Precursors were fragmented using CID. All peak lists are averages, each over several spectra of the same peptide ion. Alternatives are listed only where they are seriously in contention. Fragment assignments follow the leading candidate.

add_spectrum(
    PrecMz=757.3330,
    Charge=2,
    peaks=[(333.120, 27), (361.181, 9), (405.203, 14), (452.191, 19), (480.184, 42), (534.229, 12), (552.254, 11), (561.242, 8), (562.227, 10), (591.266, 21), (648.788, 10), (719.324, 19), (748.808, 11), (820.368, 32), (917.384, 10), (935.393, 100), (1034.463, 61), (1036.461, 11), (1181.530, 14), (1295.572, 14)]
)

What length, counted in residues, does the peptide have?
Its length is 14 residues.

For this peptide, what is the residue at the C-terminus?
It is lysine (K).

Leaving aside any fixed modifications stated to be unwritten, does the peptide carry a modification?
No, none to report.

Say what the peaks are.
333.120 -> b3, 361.181 -> internal NFV, 405.203 -> y4, 452.191 -> a4, 480.184 -> b4, 561.242 -> b5-H2O, 562.227 -> b5-NH3, 591.266 -> y6, 719.324 -> y7, 748.808 -> p-NH3^2, 820.368 -> y8, 917.384 -> y9-H2O, 935.393 -> y9, 1034.463 -> y10, 1181.530 -> y11, 1295.572 -> y12

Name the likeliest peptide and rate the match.
SMNFVDTQDASGNK, very high

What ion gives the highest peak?
m/z 935.393 is labelled y9, which refers to the last 9 residues (DTQDASGNK), charge 1+.